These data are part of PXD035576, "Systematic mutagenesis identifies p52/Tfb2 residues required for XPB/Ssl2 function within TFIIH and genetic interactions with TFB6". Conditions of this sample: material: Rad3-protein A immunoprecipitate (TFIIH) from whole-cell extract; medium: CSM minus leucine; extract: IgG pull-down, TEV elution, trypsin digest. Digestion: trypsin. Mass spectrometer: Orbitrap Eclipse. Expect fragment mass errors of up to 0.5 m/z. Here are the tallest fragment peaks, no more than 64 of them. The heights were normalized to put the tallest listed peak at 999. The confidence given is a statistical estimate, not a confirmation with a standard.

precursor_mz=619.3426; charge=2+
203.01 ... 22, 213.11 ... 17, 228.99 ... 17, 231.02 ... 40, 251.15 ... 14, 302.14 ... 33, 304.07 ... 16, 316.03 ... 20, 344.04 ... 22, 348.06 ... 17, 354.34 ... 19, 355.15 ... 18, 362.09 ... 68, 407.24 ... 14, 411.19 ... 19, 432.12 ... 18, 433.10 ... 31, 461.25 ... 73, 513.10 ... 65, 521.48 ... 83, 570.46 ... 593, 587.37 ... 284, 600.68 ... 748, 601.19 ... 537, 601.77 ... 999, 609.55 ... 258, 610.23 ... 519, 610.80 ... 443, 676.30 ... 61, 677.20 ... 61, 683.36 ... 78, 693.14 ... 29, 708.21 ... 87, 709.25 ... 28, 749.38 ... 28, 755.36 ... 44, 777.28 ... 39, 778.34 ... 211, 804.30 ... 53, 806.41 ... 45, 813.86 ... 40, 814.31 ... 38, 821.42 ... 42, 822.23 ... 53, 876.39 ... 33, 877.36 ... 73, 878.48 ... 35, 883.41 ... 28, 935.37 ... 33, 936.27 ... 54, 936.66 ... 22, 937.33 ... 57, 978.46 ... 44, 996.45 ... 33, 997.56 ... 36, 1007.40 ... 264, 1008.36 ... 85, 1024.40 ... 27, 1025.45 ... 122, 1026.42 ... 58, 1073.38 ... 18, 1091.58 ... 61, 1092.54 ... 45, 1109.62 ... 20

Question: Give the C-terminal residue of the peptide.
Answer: K = lysine.

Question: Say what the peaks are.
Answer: 362.09 (y3), 676.30 (y6), 1025.45 (y9), 213.11 (b2), 876.39 (b8), 1091.58 (b10), 1007.40 (y9-H2O), 749.38 (a7), 610.23 (precursor-H2O^2+), 1008.36 (y9-H2O 13C), 1026.42 (y9 13C), 1092.54 (b10 13C)

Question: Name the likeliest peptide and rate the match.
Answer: VLFTTSQVTNK, 99%

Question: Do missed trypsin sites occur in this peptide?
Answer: None present.

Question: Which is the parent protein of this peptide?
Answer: Putative ATP-dependent RNA helicase YLR419W (YLR419W, Q06698), residues 1327 to 1337.